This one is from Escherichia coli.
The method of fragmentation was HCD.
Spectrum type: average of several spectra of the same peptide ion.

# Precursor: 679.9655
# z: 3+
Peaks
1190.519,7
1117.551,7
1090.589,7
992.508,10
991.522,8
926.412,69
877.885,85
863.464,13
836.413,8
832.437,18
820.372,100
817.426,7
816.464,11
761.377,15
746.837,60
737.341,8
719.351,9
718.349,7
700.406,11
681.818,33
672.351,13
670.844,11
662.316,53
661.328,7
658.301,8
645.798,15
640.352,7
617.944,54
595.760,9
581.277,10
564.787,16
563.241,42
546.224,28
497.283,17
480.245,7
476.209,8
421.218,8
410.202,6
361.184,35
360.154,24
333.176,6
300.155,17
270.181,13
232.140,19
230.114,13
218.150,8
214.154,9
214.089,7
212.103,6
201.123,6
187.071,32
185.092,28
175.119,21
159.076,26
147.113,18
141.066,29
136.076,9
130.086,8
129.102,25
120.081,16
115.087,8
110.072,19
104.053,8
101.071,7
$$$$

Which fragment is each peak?
175.119 -> y1 | 232.140 -> y2 | 361.184 -> y3 | 476.209 -> y4 | 563.241 -> y5 | 662.316 -> y6 | 761.377 -> y7 | 581.277 -> y10++ | 645.798 -> y11++ | 746.837 -> y13++ | 820.372 -> y14++ | 877.885 -> y15++ | 926.412 -> y16++ | 617.944 -> y16+++ | 187.071 -> b2 | 546.224 -> b5 | 159.076 -> a2 | 360.154 -> internal PDF | 104.053 -> immonium M | 120.081 -> immonium F

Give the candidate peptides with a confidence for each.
{"ADPDFMAEREDVVSDEGR": "very high"}